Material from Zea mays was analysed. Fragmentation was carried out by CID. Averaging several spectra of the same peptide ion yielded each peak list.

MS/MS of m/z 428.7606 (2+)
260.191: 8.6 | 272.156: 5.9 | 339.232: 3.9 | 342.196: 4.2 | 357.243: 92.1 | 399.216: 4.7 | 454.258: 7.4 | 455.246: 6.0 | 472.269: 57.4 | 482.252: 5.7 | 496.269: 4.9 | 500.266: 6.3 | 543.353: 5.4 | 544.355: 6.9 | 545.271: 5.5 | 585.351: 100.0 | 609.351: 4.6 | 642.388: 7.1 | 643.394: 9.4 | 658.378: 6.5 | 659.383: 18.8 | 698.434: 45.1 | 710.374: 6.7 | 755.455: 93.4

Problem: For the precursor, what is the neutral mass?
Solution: 855.507 Da [(m/z − 1.00728) × 2].

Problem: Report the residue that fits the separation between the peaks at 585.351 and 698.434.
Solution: A difference of 113.083 is observed; it matches leucine or isoleucine (L/I), residue mass 113.084.

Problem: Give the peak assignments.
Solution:
260.191	y2+
357.243	y3+
472.269	y4+
585.351	y5+
698.434	y6+
755.455	y7+
272.156	b3+
500.266	b5+
339.232	y3-H2O+
454.258	y4-H2O+
455.246	y4-NH3+
482.252	b5-H2O+
342.196	IID internal
399.216	GIID internal

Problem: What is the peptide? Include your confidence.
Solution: TGIIDPLK
Match probability: 99%

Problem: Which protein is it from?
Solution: Chaperonin CPN60-1, mitochondrial (CPN60I, P29185), residues 525 to 532.